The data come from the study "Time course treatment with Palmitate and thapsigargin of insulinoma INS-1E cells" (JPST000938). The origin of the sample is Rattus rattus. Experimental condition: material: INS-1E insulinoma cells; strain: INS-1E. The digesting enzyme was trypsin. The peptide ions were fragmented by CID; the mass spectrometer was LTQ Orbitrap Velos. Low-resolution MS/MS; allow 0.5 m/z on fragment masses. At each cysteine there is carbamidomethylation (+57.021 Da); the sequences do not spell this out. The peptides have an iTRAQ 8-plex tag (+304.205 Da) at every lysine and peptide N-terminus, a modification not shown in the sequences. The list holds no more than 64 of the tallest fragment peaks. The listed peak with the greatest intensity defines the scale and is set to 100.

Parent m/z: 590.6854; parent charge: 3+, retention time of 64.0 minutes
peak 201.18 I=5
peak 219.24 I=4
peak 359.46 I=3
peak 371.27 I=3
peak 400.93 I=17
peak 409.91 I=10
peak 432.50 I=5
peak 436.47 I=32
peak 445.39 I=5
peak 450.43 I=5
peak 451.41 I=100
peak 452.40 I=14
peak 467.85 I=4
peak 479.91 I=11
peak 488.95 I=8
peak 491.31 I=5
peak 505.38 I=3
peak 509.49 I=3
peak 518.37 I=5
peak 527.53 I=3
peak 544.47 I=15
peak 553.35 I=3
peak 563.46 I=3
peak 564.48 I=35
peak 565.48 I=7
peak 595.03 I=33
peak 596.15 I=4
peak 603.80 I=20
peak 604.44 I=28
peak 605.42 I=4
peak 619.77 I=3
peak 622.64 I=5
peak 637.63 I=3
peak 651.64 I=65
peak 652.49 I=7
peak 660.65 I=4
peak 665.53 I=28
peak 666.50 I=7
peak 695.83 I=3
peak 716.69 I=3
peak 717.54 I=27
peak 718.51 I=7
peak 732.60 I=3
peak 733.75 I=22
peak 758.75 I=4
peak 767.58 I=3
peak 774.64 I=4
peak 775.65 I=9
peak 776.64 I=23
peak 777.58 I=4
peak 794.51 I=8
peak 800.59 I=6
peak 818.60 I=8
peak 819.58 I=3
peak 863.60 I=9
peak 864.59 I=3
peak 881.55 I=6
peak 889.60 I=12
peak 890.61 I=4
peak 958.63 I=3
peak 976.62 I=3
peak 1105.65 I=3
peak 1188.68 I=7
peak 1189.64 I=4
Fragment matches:
- 451.41: y1
- 564.48: y2
- 665.53: y3
- 794.51: y4
- 881.55: y5
- 527.53: y7^2
- 491.31: b2
- 604.44: b3
- 717.54: b4
- 818.60: b5
- 409.91: b5^2
- 889.60: b6
- 445.39: b6^2
- 976.62: b7
- 488.95: b7^2
- 1105.65: b8
- 553.35: b8^2
- 603.80: b9^2
- 776.64: y4-H2O
- 863.60: y5-H2O
- 800.59: b5-H2O
- 400.93: b5-H2O^2
- 436.47: b6-H2O^2
- 958.63: b7-H2O
- 479.91: b7-H2O^2
- 544.47: b8-H2O^2
- 1188.68: b9-H2O
- 595.03: b9-H2O^2
- 651.64: b10-H2O^2
- 452.40: y1 13C
- 565.48: y2 13C
- 605.42: b3 13C
- 666.50: y3 13C
- 718.51: b4 13C
- 819.58: b5 13C
- 890.61: b6 13C
- 1189.64: b9-H2O 13C
Peptide candidates:
1) DALITASETLK (confidence 0.99)
Chemical formula: C64[13C]14H136N18[15N]2O25
Monoisotopic mass: 1769.0396 Da
Mass error: -2.9 ppm
Backbone bonds with an ion: 9 of 10
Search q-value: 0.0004
Order taken from the database: D1-A2